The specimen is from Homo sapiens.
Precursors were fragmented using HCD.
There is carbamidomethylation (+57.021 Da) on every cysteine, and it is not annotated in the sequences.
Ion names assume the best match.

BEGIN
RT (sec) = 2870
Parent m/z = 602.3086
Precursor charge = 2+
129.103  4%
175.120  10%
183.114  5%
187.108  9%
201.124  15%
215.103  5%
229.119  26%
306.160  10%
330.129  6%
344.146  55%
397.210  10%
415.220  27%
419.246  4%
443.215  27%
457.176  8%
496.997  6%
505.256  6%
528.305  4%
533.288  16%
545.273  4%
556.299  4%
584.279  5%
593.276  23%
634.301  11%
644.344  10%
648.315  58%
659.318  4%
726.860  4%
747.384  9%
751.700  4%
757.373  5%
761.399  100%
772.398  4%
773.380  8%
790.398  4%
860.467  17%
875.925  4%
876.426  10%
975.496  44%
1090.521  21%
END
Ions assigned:
mz,ion
175.120,y1
187.108,int(DV-CO)
201.124,a2
215.103,int(DV)
229.119,b2
306.160,y2
330.129,int(DDV)
344.146,b3
415.220,a4
419.246,y3
443.215,b4
528.305,a5
533.288,y4
556.299,b5
648.315,y5
761.399,y6
860.467,y7
975.496,y8
1090.521,y9
Sequence: LDDVIDNIMR
Confidence: almost certain
Alternative assignments: none found
Modifications: none; Formula: C50H86N14O18S; Protein: Transcription factor EB (TFEB, P19484); Residues: 157-166; Protein's organism: Homo sapiens; Observed mass: 1202.603 Da